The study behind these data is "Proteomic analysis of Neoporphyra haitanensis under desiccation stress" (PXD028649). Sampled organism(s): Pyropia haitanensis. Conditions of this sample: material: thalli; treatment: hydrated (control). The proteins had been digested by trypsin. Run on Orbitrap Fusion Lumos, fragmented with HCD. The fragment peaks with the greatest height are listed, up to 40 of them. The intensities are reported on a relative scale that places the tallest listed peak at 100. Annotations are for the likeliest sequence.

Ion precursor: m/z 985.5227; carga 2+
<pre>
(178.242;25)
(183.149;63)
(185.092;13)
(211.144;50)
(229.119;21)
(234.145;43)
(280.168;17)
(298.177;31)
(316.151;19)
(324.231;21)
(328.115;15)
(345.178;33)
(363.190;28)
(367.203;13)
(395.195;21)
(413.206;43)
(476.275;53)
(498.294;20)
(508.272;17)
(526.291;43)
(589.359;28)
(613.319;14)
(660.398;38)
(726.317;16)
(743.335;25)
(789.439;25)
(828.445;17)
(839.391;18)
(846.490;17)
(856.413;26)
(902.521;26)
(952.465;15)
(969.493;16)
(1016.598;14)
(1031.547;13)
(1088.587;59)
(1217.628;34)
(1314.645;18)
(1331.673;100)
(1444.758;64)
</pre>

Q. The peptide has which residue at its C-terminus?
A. Lysine, written K.

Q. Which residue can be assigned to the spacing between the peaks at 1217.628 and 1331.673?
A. It works out to 114.045, which fits asparagine (N) (residue mass 114.043).

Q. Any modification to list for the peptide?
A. No, none to report.

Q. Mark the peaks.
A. PI-CO internal at 183.149; SP internal at 185.092; PI internal at 211.144; b(2) at 229.119; y(2) at 234.145; SPI-H2O internal at 280.168; SPI internal at 298.177; b(3) at 316.151; PII internal at 324.231; y(3)-H2O at 345.178; y(3) at 363.190; b(4)-H2O at 395.195; b(4) at 413.206; y(4) at 476.275; a(5) at 498.294; b(5)-H2O at 508.272; b(5) at 526.291; y(5) at 589.359; y(6) at 660.398; y(7) at 789.439; y(8) at 902.521; y(10) at 1088.587; y(11) at 1217.628; y(12)-NH3 at 1314.645; y(12) at 1331.673; y(13) at 1444.758

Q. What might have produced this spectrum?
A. LDSPIINEGELEAIIESK 99%

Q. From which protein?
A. Ferredoxin-dependent glutamate synthase (gltB, M9PRB3), residues 574 to 591.

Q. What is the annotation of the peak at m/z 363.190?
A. That peak, m/z 363.190, is y(3): the last 3 residues (ESK), charge 1+.

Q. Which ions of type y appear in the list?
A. y2, y3, y4, y5, y6, y7, y8, y10, y11, y12 and y13.